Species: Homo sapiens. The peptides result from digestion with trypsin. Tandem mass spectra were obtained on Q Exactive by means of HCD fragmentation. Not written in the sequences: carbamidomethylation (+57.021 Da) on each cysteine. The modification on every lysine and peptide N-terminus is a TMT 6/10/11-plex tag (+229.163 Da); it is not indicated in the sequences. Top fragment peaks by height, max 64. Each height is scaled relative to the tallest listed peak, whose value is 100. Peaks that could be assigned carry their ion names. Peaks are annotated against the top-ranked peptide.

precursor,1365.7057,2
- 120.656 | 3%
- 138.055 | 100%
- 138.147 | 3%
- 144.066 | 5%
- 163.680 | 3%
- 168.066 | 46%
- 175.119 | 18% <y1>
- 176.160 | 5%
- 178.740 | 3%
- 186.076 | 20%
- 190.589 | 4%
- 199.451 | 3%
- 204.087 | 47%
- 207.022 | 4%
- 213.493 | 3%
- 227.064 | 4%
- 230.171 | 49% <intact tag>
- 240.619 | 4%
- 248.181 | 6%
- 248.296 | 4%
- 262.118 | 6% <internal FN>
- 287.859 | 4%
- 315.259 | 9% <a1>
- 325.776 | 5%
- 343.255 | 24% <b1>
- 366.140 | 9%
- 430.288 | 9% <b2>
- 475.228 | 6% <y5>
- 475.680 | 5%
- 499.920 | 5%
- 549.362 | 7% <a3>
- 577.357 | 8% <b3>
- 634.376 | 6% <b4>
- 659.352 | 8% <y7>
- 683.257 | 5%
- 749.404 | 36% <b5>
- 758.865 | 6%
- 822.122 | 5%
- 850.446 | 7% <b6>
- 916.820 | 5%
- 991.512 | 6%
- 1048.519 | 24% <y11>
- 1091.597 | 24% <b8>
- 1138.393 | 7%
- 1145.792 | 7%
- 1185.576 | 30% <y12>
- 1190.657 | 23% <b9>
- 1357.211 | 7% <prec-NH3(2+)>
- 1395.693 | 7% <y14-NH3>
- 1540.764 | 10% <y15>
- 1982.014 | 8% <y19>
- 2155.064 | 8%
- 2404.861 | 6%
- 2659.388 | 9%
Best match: LSFGDTLQVQNIHGAFNALGGADR
Confidence: 99%
Error: -4.4 ppm; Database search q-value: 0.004; Species: Homo sapiens; Neutral mass: 2729.397 Da; Order not fixed by the main ion series: L7-Q8, Q10-I12, G14-N17, A18-L19, G20-D23